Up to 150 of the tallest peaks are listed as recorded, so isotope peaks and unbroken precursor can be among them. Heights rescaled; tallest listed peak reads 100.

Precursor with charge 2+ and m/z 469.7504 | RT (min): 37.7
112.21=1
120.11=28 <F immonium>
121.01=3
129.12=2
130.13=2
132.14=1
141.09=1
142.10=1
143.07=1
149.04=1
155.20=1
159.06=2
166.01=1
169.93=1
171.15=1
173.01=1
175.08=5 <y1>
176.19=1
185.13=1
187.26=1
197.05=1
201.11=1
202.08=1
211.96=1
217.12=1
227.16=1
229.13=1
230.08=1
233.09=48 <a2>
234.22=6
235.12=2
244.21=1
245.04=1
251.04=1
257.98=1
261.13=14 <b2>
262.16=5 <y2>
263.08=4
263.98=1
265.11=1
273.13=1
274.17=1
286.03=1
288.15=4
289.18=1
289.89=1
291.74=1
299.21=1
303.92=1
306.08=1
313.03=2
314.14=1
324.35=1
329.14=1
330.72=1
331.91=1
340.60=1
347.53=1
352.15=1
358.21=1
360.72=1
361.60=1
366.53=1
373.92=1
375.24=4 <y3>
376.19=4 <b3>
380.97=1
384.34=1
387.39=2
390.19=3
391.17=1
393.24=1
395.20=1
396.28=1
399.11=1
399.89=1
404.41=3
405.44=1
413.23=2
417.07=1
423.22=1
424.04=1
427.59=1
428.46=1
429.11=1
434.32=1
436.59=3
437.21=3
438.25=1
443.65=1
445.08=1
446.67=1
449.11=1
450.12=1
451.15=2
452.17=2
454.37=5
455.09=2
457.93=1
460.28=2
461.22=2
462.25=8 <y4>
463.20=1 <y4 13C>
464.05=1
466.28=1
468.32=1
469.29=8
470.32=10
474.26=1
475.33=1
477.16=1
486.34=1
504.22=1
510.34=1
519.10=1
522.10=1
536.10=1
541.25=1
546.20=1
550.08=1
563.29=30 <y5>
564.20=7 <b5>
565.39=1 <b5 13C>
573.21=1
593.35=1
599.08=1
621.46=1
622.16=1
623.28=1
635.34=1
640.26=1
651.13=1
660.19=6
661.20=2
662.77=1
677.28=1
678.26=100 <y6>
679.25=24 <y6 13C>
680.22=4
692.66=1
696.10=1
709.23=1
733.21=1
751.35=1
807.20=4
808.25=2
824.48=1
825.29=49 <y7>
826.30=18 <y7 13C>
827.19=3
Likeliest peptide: IFDTSLSR 0.99
Mods: none | Intensity explained: 66% | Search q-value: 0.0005 | Order not fixed by the main ion series: none

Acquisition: Sample: Sus scrofa domesticus. Conditions of this sample: material: articular cartilage explant; medium: SILAC DMEM with 10% dialyzed FBS, heavy arginine and lysine. Proteins were subjected to digestion with trypsin. Fragmentation: HCD; instrument: Orbitrap Fusion Lumos. MS2 resolution: low (0.5 m/z tolerance).